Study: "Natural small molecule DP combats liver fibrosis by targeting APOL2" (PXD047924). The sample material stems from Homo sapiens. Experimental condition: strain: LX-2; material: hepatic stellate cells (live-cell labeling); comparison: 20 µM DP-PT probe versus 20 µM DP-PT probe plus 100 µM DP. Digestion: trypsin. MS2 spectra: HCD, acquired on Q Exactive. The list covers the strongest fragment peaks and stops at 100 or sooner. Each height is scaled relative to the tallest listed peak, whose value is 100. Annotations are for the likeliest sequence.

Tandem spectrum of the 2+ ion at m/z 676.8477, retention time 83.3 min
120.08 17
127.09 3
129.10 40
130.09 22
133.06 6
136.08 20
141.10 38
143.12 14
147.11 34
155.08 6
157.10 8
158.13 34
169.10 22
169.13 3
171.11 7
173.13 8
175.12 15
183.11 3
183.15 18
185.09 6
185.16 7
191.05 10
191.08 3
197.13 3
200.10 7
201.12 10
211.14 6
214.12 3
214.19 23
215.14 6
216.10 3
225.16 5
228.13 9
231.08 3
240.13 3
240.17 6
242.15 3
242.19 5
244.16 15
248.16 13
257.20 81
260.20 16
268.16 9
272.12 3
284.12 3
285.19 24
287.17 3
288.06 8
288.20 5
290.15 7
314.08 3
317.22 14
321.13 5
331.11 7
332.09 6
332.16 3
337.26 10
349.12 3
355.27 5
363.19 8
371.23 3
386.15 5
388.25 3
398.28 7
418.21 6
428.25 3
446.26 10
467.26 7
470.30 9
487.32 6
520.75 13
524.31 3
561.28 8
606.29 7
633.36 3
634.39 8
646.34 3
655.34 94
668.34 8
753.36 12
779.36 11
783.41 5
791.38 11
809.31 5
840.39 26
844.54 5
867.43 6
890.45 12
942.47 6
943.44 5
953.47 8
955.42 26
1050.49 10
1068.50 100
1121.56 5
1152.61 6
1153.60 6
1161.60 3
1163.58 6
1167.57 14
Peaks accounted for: 120.08: imm(F); 129.10: y1-H2O; 130.09: y1-NH3; 143.12: internal GL-CO; 147.11: y1; 158.13: a1; 171.11: internal GL; 242.19: y2-H2O; 257.20: a2; 260.20: y2; 268.16: b2-NH3; 285.19: b2; 317.22: y3; 398.28: b3; 428.25: y4-H2O; 446.26: y4; 606.29: y5; 668.34: parent-NH3 2+; 753.36: y6; 840.39: y7; 955.42: y8; 1050.49: y9-H2O; 1068.50: y9; 1167.57: y10
Top hit: [Carbamidomethyl]-KVLDSFC[Carbamidomethyl]EGLK
Confidence: probable
PTMs: carbamidomethylation on the N-terminus and carbamidomethylation on C7 | Formula: C59H97N15O19S | Precursor error: +0.2 ppm | Explained intensity: 46% | Protein: Hemoglobin fetal subunit beta (P02081) | Protein positions: 65-75 | Organism: Bos taurus | Precursor neutral mass: 1351.681 Da | Order not fixed by the main ion series: none